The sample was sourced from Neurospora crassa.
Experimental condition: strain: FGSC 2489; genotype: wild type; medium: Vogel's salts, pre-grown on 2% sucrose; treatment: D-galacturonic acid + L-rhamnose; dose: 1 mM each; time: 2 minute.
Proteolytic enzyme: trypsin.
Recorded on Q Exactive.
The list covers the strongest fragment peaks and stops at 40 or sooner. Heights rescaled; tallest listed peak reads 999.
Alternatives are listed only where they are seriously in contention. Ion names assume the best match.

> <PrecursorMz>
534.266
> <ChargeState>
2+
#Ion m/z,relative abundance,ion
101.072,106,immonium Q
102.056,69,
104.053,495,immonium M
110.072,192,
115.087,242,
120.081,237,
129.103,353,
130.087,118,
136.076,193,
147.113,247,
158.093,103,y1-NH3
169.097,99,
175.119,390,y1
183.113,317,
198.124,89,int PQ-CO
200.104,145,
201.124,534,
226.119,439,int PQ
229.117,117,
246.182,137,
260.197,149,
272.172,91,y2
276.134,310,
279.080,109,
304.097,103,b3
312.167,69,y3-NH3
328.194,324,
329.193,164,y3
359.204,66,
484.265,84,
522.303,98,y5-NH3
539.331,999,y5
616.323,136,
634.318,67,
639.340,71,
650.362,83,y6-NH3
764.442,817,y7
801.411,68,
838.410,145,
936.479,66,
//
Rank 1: MGDPQPLGPR
Confidence: confident, 99%
Modifications: none
Chemical formula: C45H74N14O14S
Monoisotopic mass: 1066.5230 Da
Intensity explained: 47%
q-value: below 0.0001
Source protein: Replication protein A subunit (rpa-1, Q1K7R9)
Position in protein: 117-126
Measured neutral mass: 1066.517 Da
Order not shown by the fragments: M1-D3, P4-Q5, P6-L7